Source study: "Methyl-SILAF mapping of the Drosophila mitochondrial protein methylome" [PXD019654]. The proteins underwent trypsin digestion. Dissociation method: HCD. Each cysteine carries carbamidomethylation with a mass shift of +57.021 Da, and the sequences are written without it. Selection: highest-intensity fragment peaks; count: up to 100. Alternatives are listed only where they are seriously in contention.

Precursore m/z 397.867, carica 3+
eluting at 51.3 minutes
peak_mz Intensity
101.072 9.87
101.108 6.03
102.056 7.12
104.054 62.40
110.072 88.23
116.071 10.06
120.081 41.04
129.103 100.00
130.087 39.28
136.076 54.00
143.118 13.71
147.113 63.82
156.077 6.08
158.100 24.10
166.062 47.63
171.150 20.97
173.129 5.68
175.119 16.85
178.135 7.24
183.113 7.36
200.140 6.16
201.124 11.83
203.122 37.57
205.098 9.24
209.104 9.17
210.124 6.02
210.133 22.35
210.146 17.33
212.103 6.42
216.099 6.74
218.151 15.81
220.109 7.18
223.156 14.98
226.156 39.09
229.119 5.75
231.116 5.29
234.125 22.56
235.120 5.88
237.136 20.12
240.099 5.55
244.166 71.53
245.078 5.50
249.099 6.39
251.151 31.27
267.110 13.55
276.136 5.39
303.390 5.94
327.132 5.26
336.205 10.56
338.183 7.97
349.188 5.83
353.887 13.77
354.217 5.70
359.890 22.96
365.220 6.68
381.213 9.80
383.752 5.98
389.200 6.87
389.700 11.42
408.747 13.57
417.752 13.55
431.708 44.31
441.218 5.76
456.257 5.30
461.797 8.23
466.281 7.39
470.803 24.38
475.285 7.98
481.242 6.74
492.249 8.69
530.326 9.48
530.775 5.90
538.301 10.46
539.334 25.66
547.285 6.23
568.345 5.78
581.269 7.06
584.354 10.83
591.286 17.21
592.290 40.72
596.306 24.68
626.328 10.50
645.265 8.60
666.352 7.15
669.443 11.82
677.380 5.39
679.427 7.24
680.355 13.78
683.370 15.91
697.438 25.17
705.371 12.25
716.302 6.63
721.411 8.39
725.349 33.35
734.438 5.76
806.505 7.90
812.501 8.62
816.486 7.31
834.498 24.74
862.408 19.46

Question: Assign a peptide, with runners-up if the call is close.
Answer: MVVHESQYAK
Confidence: very high, 99%

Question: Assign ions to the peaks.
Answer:
147.113 y1
218.151 y2
381.213 y3
596.306 y5
725.349 y6
862.408 y7
431.708 y7²⁺
481.242 y8²⁺
530.775 y9²⁺
231.116 b2
234.125 b4²⁺
129.103 y1-H2O
130.087 y1-NH3
200.140 y2-H2O
201.124 y2-NH3
492.249 y4-NH3
203.122 a2
336.205 VVH internal
101.072 Q immonium
101.108 K immonium
102.056 E immonium
104.054 M immonium
110.072 H immonium
136.076 Y immonium

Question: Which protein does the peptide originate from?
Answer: (S)-2-hydroxy-acid oxidase (CG18003-RC, A1Z8D2), residues 390 to 399 (shared; other genes: 3).

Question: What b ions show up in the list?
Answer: b2 and b4.